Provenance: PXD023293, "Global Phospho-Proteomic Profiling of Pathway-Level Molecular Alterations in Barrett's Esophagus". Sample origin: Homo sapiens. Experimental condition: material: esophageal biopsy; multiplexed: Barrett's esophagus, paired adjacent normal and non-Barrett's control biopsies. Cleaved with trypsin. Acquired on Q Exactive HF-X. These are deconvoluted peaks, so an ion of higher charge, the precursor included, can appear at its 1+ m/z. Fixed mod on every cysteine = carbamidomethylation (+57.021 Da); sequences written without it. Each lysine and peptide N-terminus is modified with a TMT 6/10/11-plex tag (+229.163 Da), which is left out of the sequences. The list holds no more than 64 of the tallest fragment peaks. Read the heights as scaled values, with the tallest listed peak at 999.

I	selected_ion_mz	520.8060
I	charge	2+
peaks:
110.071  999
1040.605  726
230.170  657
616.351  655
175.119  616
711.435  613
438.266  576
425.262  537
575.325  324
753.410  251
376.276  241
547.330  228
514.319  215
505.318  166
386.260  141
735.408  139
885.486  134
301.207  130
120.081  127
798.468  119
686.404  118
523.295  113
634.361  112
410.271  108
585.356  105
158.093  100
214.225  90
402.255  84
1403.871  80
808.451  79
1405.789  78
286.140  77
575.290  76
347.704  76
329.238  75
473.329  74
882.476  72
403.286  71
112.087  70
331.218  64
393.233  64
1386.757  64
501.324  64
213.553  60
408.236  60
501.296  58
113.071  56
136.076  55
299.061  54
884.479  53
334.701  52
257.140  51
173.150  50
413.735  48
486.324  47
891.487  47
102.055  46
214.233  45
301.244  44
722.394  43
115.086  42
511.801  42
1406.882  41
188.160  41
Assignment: TAVDHIR
Match confidence: 95%
Also possible: nothing close
Theoretical neutral mass: 1039.5977 Da | Mass error: -0.3 ppm | Neutral mass: 1039.597 Da
Fragment annotation: 175.119: y1, 425.262: y3, 331.218: b1, 402.255: b2, 501.324: b3, 616.351: b4, 753.410: b5, 158.093: y1-NH3, 408.236: y3-NH3, 473.329: a3, 511.801: precursor-H2O++, 1040.605: precursor, 286.140: int. AVD, 110.071: immonium H, 112.087: immonium R-NH3, 230.170: intact tag